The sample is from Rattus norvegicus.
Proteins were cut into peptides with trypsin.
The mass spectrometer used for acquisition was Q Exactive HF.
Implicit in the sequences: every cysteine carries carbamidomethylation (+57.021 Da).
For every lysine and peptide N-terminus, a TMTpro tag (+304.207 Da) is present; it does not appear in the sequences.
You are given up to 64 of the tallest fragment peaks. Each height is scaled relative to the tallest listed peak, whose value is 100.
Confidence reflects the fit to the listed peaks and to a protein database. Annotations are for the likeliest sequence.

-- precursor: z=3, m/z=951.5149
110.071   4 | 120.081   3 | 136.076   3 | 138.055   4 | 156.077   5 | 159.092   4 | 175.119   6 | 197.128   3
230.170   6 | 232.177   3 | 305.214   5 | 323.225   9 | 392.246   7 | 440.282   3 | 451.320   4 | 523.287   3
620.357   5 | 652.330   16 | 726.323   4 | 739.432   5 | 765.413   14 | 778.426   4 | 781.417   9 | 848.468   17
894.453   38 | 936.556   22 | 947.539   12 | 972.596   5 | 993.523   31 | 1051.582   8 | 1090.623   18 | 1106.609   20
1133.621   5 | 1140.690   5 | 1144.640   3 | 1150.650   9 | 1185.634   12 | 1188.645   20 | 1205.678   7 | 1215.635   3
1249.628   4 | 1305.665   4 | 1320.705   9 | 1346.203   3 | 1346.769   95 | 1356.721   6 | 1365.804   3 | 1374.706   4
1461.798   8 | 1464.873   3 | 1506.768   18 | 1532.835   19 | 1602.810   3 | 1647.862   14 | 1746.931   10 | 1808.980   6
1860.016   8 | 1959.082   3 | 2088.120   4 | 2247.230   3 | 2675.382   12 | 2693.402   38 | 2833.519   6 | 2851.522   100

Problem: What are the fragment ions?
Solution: y1 +R (175.12), y5 (936.56), y6 +D (1051.58), y7 +V (1150.65), y9 +PV (1346.77), y10 +D (1461.80), y11 +A (1532.84), y12 +D (1647.86), y13 +V (1746.93), y14 +L (1860.02), y15 +V (1959.08), y16 +E (2088.12), b1 +S (392.25), b2 +M (523.29), b3 +E (652.33), b4 +I (765.41), b5 +E (894.45), b6 +V (993.52), b7 +L (1106.61), b8 +V (1205.68), b9 +D (1320.71), b11 +AD (1506.77), y7-NH3 (1133.62), internal PV (197.13), tag ion (305.21)

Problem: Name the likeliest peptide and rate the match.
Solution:
* SMEIEVLVDADPVVDNSQKR, probability 99%

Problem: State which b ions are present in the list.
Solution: b1, b2, b3, b4, b5, b6, b7, b8, b9 and b11.

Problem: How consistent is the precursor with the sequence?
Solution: Calculated m/z: 951.5155; error: -0.6 ppm.